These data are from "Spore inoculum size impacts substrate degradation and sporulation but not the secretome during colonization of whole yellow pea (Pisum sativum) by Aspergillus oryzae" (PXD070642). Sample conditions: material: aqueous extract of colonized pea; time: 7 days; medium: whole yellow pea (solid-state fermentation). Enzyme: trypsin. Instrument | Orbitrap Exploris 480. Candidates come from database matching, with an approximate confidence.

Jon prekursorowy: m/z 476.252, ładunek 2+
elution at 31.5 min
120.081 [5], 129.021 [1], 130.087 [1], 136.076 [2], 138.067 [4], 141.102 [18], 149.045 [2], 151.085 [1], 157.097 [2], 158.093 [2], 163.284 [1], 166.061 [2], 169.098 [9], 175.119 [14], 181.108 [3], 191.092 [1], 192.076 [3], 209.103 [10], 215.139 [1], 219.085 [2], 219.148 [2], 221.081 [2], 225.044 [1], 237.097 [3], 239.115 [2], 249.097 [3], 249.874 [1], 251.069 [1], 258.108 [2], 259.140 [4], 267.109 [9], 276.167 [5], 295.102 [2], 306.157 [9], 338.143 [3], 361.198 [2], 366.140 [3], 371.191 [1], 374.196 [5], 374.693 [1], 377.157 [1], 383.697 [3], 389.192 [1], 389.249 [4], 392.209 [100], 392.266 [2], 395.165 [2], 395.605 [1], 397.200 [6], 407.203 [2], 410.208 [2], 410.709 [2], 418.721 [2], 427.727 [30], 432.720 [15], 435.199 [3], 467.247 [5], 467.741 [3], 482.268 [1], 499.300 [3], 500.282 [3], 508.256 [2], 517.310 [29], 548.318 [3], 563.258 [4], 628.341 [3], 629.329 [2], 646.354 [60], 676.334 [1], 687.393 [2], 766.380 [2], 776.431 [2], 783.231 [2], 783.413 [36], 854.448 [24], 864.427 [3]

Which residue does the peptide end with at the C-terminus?
R (arginine).

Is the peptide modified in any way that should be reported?
No, there is none to report.

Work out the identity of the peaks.
175.12 y1 +R
276.17 y2 +T
389.25 y3 +I
517.31 y4 +Q
646.35 y5 +E
783.41 y6 +H
392.21 y6^2+
854.45 y7 +A
427.73 y7^2+
169.10 b2 +PA
306.16 b3 +H
435.20 b4 +E
563.26 b5 +Q
158.09 y1-NH3
259.14 y2-NH3
499.30 y4-H2O
500.28 y4-NH3
628.34 y5-H2O
629.33 y5-NH3
766.38 y6-NH3
383.70 y6-NH3^2+
418.72 y7-H2O^2+
151.09 b2-H2O
141.10 a2
407.20 a4
467.25 precursor-H2O^2+
467.74 precursor-NH3^2+
181.11 internal-AH-CO
209.10 internal-AH
215.14 internal-IT
239.12 internal-HE-CO
249.10 internal-HE-H2O
258.11 internal-EQ
267.11 internal-HE
371.19 internal-EQI
508.26 internal-HEQI

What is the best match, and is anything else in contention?
PAHEQITR (firm)

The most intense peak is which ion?
m/z 392.209 is y6^2+: the last 6 residues (HEQITR), charge 2+.

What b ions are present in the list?
b2, b3, b4 and b5.